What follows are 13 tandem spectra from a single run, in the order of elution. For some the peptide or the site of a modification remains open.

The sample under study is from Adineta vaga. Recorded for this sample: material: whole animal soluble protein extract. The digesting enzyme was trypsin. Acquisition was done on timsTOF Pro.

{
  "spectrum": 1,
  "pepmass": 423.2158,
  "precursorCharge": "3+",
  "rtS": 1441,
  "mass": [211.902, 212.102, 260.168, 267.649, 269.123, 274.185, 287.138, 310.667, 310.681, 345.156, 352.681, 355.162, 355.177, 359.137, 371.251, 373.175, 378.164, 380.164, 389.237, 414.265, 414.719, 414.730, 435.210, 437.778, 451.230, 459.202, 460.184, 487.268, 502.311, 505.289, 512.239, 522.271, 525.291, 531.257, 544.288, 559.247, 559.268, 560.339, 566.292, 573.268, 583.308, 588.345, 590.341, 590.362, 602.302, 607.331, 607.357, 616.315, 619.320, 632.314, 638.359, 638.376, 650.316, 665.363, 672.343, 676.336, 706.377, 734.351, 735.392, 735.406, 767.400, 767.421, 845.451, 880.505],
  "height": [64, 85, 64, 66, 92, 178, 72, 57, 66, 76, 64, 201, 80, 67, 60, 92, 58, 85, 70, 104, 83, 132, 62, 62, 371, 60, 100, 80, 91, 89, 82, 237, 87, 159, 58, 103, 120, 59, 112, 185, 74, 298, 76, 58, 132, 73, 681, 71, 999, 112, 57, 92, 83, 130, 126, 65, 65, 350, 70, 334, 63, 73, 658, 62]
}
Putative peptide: YIEKDPAFER (90%)
Matched intensity: 29% | Order not shown by the fragments: Y1-K4, F8-R10
Ions assigned: 267.65 b4^2, 287.14 y2-NH3, 355.16 int(EKD-H2O), 373.18 int(EKD), 451.23 y3, 522.27 y4, 602.30 y5-NH3, 619.32 y5, 734.35 y6

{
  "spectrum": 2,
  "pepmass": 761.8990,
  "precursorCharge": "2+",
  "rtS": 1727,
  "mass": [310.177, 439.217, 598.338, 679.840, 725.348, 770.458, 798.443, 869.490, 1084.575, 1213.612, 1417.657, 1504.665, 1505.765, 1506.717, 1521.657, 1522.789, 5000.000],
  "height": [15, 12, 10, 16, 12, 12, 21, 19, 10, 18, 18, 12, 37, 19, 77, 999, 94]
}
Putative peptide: REQLASLANTEYK (90%)
Matched intensity: 82% | Order not shown by the fragments: R1-A5, S6-L7, N9-T10, Y12-K13
Ions assigned: 310.18 y2, 439.22 y3, 598.34 b5, 679.84 b12-H2O^2, 725.35 y6, 770.46 a7, 798.44 b7, 869.49 b8, 1084.58 b10, 1213.61 b11, 1522.79 parent

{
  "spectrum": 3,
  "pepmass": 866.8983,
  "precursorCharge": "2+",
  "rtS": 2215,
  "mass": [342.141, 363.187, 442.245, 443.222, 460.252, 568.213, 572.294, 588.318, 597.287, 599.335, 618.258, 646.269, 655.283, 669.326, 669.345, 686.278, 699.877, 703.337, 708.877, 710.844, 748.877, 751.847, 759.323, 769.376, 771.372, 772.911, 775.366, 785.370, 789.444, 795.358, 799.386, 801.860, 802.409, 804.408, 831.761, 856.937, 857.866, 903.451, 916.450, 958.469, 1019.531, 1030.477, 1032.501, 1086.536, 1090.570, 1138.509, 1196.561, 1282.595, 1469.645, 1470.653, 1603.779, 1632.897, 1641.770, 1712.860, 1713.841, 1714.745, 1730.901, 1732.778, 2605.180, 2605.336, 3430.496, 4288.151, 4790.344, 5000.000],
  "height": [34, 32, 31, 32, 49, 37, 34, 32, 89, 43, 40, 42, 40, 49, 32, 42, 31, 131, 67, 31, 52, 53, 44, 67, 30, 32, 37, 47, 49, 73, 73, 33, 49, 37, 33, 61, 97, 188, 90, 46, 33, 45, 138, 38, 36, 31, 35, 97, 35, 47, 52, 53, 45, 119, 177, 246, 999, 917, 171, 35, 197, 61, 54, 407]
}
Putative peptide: YVGMSYETVDQQQGK (90%)
Matched intensity: 14% | Order not shown by the fragments: G3-M4, S5-Y6, Q12-K15
Ions assigned: 442.25 y4-H2O, 443.22 y4-NH3, 460.25 y4, 588.32 y5, 703.34 y6, 785.37 y14^2, 802.41 y7, 903.45 y8, 1032.50 y9, 1282.60 y11, 1470.65 y13

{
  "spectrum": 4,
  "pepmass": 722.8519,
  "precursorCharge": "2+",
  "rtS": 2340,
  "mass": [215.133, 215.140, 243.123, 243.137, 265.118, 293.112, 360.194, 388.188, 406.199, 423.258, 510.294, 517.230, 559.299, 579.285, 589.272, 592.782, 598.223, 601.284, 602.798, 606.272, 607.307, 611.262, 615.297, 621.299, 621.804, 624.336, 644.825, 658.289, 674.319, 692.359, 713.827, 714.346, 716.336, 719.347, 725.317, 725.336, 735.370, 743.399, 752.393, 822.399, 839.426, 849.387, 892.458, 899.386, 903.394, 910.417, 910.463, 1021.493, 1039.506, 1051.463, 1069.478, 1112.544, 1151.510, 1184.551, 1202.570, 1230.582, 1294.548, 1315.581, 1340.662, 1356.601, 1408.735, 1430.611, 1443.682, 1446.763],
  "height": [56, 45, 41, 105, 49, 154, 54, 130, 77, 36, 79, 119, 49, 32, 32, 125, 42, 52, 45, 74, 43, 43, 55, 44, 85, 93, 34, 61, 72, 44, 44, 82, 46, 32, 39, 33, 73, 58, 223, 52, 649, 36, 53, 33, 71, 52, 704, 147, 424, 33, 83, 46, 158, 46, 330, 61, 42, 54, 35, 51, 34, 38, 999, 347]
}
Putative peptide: ELYEASQNSYLK (99%)
Matched intensity: 54% | Order not shown by the fragments: E1-L2, Y10-K12
Ions assigned: 215.14 a2, 243.14 b2, 265.12 int(YE-CO), 293.11 int(YE), 388.19 b3-H2O, 406.20 b3, 423.26 y3, 510.29 y4, 517.23 b4-H2O, 592.78 y10-H2O^2, 606.27 b5, 607.31 y5-NH3, 624.34 y5, 714.35 parent-NH3^2, 735.37 y6-NH3, 752.39 y6, 822.40 y7-NH3, 839.43 y7, 892.46 y8-H2O, 910.46 y8, 1021.49 y9-H2O, 1039.51 y9, 1184.55 y10-H2O, 1202.57 y10

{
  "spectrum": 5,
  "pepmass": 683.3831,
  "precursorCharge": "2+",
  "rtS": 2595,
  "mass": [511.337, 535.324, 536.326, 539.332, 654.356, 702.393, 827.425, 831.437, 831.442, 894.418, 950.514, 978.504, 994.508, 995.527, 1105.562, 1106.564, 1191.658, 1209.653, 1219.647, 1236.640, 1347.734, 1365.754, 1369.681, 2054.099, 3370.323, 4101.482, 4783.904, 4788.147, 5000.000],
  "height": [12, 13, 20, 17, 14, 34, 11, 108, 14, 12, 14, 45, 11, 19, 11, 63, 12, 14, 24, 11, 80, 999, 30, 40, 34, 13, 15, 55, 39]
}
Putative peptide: RPTAIYEFQLK (99%)
Matched intensity: 77% | Order not shown by the fragments: P2-I5
Ions assigned: 511.34 a5, 535.32 y4, 539.33 b5, 702.39 b6, 827.43 y6, 831.44 b7, 950.51 a8, 978.50 b8, 1106.56 b9, 1191.66 a10, 1209.65 y10, 1219.65 b10, 1365.75 parent

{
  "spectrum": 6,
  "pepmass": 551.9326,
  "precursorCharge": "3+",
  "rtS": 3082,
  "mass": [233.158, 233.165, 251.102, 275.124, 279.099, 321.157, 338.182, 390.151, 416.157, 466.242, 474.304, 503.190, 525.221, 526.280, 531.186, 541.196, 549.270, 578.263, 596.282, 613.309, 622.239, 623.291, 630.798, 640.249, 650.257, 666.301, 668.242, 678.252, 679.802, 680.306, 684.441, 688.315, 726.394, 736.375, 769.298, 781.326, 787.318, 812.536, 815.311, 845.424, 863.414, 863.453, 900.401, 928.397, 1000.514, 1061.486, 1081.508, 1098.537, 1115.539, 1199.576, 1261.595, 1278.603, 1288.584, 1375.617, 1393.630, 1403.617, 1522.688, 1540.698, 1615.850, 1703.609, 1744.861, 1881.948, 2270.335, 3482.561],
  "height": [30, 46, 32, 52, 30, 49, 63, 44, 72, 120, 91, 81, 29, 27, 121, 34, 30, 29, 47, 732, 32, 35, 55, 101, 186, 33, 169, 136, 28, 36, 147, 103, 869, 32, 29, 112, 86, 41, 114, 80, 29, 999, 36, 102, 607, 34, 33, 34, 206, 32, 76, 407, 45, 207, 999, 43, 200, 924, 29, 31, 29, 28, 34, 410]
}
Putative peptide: LFDYDHHIFQYR (99%)
Matched intensity: 74% | Order not shown by the fragments: Y11-R12
Ions assigned: 233.17 a2, 251.10 int(DY-CO), 275.12 int(HH), 279.10 int(DY), 321.16 y2-NH3, 338.18 y2, 390.15 int(DHH), 416.16 int(YDH), 466.24 y3, 526.28 int(HIFQ), 531.19 int(DYDH), 541.20 int(FDYD), 549.27 y8-H2O^2, 596.28 y4-NH3, 613.31 y4, 630.80 y9-H2O^2, 688.32 y10-H2O^2, 726.39 y5, 863.45 y6, 900.40 a7, 928.40 b7, 1000.51 y7, 1115.54 y8, 1278.60 y9, 1375.62 y10-H2O, 1393.63 y10, 1522.69 y11-H2O, 1540.70 y11

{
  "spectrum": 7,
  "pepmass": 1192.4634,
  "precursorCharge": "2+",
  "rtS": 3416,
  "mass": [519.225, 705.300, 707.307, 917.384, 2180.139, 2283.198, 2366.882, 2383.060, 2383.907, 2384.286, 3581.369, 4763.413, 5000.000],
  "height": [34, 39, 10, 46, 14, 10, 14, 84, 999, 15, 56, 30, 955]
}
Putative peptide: IC(+57.02)YDC(+57.02)YYYHEPDWPC(+57.02)DK (60%)
Ions assigned: 519.23 y4, 705.30 y5, 917.38 y7, 2383.91 parent

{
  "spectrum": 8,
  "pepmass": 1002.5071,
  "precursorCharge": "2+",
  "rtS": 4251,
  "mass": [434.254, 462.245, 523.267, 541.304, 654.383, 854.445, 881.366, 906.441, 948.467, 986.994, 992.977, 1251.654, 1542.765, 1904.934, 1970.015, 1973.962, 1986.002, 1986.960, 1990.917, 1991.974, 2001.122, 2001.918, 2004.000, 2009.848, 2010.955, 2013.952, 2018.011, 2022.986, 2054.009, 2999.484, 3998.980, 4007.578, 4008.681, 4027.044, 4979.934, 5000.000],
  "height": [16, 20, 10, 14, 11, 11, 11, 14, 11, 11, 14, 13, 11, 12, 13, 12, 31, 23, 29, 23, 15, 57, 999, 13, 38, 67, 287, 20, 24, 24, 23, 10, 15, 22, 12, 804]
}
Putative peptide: VPAGHPEGYIEAFANIYR (60%)
Ions assigned: 434.25 a5, 462.25 b5, 854.45 y7, 906.44 b17-H2O^2, 1542.77 y13, 1904.93 y17, 2004.00 parent

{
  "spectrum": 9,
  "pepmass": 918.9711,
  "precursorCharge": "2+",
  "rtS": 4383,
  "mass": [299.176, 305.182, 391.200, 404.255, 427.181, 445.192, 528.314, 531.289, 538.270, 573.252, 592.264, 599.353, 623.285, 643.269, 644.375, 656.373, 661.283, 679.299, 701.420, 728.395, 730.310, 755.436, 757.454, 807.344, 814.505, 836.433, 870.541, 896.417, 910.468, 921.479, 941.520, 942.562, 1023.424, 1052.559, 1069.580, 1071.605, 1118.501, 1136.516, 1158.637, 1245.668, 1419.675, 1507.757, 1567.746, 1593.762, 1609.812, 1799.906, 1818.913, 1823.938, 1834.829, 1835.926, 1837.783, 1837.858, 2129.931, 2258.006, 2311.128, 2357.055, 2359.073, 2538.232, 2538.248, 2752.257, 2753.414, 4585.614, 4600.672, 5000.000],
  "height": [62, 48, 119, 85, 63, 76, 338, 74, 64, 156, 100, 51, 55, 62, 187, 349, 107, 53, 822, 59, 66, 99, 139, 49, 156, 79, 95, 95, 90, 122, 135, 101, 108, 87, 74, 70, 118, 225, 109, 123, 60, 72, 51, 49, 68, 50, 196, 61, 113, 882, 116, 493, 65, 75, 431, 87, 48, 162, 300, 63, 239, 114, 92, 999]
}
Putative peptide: NLYFTEQWVGAPGNLK (99%)
Matched intensity: 16% | Order not shown by the fragments: N1-L2, T5-E6, P12-K16
Ions assigned: 391.20 b3, 528.31 y5, 538.27 b4, 599.35 y6, 656.37 y7, 755.44 y8, 896.42 b7, 910.47 parent-NH3^2, 941.52 y9, 1052.56 y10-NH3, 1069.58 y10, 1609.81 y14

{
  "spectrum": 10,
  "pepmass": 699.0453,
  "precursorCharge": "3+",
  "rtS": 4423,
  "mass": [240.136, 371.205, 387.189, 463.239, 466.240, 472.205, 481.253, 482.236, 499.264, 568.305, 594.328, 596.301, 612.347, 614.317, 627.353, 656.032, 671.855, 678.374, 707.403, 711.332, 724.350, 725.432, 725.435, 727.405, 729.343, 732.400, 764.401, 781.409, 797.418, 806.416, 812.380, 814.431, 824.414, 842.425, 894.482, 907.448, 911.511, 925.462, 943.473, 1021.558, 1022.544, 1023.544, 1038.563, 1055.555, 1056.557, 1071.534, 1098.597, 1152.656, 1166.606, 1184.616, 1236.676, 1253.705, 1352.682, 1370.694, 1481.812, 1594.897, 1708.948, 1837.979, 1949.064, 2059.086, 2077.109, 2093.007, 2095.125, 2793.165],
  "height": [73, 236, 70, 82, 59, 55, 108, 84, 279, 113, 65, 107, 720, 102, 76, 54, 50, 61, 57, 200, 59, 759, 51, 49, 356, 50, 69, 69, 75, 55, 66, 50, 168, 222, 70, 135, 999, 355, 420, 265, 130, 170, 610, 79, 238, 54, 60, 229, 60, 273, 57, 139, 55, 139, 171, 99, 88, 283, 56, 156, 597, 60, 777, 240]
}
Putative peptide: EKENIDITLQWLIQHSK (99%)
Matched intensity: 75% | Order not shown by the fragments: H15-K17
Ions assigned: 240.14 b2-H2O, 371.21 y3, 387.19 b3, 463.24 b8-H2O^2, 466.24 int(IQHS), 472.21 int(ENID), 481.25 y4-H2O, 482.24 y4-NH3, 499.26 y4, 596.30 b5-H2O, 612.35 y5, 614.32 b5, 627.35 y10^2, 656.03 y16^3, 711.33 b6-H2O, 725.43 y6, 729.34 b6, 732.40 y12-H2O^2, 814.43 a7, 824.41 b7-H2O, 842.43 b7, 894.48 y7-NH3, 911.51 y7, 925.46 b8-H2O, 943.47 b8, 1021.56 y8-H2O, 1022.54 y8-NH3, 1056.56 b9, 1152.66 y9, 1166.61 b10-H2O, 1184.62 b10, 1236.68 y10-NH3, 1253.71 y10, 1352.68 b11-H2O, 1370.69 b11, 1481.81 y12, 1594.90 y13, 1708.95 y14, 1837.98 y15, 1949.06 y16-NH3, 2095.13 parent

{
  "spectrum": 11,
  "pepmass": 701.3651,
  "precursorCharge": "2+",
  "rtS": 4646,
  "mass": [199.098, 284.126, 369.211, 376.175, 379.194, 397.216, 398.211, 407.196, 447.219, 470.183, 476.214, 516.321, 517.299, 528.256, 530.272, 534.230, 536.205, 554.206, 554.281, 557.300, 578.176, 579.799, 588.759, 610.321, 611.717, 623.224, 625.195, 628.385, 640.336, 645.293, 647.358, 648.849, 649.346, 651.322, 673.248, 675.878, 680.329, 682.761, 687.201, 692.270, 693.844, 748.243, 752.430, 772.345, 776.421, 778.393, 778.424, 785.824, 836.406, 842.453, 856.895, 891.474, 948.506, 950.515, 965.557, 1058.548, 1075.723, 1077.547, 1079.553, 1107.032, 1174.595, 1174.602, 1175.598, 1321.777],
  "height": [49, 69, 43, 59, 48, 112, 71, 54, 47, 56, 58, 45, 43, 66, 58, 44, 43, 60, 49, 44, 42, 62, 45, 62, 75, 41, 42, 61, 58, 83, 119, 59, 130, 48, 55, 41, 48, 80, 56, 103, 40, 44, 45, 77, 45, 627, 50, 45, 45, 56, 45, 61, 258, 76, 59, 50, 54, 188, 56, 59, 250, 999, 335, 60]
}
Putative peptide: NLPEGIMMIVER (99%)
Matched intensity: 34% | Order not shown by the fragments: N1-L2, I9-R12
Ions assigned: 284.13 int(PEG), 376.18 int(IMM), 516.32 y4, 530.27 y9-H2O^2, 647.36 y5, 778.39 y6, 891.47 y7, 948.51 y8, 1077.55 y9, 1174.60 y10, 1175.60 y10+i

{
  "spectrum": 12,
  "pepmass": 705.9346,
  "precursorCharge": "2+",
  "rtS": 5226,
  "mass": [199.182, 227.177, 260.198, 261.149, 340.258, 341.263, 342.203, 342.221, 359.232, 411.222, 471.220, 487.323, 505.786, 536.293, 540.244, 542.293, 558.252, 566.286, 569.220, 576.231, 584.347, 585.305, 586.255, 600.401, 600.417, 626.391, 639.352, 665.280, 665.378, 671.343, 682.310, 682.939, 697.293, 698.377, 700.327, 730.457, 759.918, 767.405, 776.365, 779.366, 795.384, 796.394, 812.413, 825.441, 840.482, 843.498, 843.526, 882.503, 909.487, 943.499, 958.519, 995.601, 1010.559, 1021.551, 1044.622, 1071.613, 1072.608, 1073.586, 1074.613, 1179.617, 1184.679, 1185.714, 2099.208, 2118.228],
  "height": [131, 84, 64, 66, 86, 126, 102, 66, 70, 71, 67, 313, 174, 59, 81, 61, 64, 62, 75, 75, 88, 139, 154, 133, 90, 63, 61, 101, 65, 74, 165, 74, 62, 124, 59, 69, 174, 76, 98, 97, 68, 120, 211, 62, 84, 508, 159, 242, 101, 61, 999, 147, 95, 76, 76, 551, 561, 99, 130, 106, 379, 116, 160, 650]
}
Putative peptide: LLILDNELNLLK (99%)
Matched intensity: 43% | Order not shown by the fragments: N6-E7, N9-L10, L11-K12
Ions assigned: 199.18 a2, 227.18 b2, 260.20 y2, 340.26 b3, 342.20 int(ILD), 471.22 int(NELN), 487.32 y4, 600.40 y5, 665.38 b6-NH3, 843.50 y7, 958.52 y8, 1021.55 b9-NH3, 1071.61 y9, 1072.61 y9+i, 1184.68 y10

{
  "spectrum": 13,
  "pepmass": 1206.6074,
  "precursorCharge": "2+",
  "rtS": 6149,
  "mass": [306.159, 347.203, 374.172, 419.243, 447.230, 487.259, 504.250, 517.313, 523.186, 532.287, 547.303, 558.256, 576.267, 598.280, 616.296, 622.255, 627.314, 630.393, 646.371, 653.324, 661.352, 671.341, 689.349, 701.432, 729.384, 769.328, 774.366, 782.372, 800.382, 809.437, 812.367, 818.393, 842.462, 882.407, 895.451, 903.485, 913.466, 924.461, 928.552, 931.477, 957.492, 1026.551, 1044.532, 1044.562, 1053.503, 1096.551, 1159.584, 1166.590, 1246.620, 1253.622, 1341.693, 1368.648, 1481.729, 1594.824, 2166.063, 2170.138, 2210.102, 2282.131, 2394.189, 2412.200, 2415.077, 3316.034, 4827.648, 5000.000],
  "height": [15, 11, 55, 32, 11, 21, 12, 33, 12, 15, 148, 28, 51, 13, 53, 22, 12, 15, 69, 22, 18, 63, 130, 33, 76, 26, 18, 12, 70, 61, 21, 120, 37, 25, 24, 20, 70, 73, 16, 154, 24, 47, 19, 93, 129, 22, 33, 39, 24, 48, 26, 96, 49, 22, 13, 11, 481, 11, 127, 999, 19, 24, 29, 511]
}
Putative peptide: FVEC(+57.02)YIAEQNMVQVAIGIATR (90%)
Matched intensity: 25% | Order not shown by the fragments: F1-V2, E3-I6, A7-V12, Q13-V14, G17-I18, A19-R21
Ions assigned: 347.20 y3, 517.31 y5, 630.39 y6, 701.43 y7, 812.37 b6, 928.55 y9, 2166.06 y19, 2412.20 parent